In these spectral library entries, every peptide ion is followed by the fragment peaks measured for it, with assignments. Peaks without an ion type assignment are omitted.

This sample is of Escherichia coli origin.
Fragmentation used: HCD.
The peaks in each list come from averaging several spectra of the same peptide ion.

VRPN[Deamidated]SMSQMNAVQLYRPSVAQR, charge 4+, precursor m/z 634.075
175.12 32 y1
186.09 9 NA internal
226.12 12 b4-17^2
228.14 9 VQ internal
239.15 24 b2-17
256.18 15 b2
417.22 12 YRP internal
451.22 10 b8^2
468.26 30 b4
488.77 13 y8^2
545.32 22 y9^2
555.29 23 b5
609.35 65 y10^2
657.37 18 y6
658.88 57 y11^2
686.33 23 b6
694.40 44 y12^2
742.90 13 y13-17^2
751.42 100 y13^2
755.36 12 b7-18
773.36 15 b7
808.43 11 y14-17^2
816.94 57 y14^2
872.46 12 y15-17^2
873.44 12 a8
880.97 11 y15^2
901.43 39 b8
1032.48 10 b9
Certainty: high

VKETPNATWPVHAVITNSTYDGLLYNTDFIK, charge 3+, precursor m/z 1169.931
110.07 23 imm H
120.08 8 imm F
129.10 100 y1-18
130.09 7 y1-17
136.08 7 imm Y
147.11 15 y1
159.09 7 imm W
228.17 30 b2
260.20 10 y2
286.14 12 DGL internal
357.21 21 b3
359.19 7 KET internal
405.22 7 PVHA internal
407.27 16 y3
440.25 6 b4-18
458.26 26 b4
522.30 10 y4
617.38 8 PVHAVI internal
623.34 13 y5
680.85 21 b12^2
707.37 7 b13-18^2
716.37 44 b13^2
737.38 26 y6
740.39 6 b7
765.91 38 b14^2
822.45 21 b15^2
841.44 8 b8
863.97 7 b16-18^2
872.97 8 b16^2
900.45 37 y7
929.99 9 b17^2
973.51 8 b18^2
1013.53 29 y8
1126.61 7 y9
1143.08 6 y20^2
1163.09 9 b21^2
1164.25 11 precursor-17^3
1183.63 41 y10
1223.64 17 b11
1241.14 9 y22^2
1248.13 9 b23^2
1298.66 26 y11
1304.67 9 b24^2
1461.73 20 y12
1525.76 18 y27^2
1562.78 13 y13
1649.81 13 y14
1763.86 12 y15
1864.91 19 y16
1865.89 19 y16 M+1
1977.99 10 y17
Certainty: high